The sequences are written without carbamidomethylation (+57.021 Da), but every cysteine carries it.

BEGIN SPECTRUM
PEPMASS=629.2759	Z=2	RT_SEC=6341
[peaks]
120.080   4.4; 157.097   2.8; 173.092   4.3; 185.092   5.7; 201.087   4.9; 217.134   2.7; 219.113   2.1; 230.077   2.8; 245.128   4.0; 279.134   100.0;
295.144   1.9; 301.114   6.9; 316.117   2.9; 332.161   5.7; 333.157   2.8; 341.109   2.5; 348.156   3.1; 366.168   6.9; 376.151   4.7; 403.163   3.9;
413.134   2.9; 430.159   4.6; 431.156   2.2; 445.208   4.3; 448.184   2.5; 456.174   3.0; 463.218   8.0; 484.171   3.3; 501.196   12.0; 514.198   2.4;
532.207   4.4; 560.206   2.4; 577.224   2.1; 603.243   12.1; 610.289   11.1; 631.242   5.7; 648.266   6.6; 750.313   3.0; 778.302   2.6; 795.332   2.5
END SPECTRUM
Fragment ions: 120.080 -> imm F, 157.097 -> int(PS-CO), 173.092 -> a2, 185.092 -> int(PS), 201.087 -> b2, 217.134 -> int(FP-CO), 219.113 -> int(AF), 230.077 -> int(DN), 245.128 -> int(FP), 279.134 -> y2, 295.144 -> int(FF), 301.114 -> int(DNA), 316.117 -> b3, 332.161 -> int(FPS), 333.157 -> int(NAF), 348.156 -> y3-H2O, 366.168 -> y3, 413.134 -> b4-NH3, 430.159 -> b4, 445.208 -> y4-H2O, 448.184 -> int(DNAF), 463.218 -> y4, 484.171 -> b5-NH3, 501.196 -> b5, 610.289 -> y5, 631.242 -> b6-NH3, 648.266 -> b6, 778.302 -> b7-NH3, 795.332 -> b7
Top hit: AEDNAFFPSPY (high)
Modifications: none | Elemental formula: C59H76N12O19 | Calculated mass: 1256.5350 Da | Explained intensity: 84% | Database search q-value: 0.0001 | From protein: Protein/nucleic acid deglycase HchA (hchA, P64312) | Location: 17-27 | Neutral mass: 1256.537 Da

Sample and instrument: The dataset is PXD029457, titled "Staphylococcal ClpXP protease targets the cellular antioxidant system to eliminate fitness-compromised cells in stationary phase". Sample species: Staphylococcus aureus. Proteins were digested with trypsin. The data come from Orbitrap Fusion Lumos.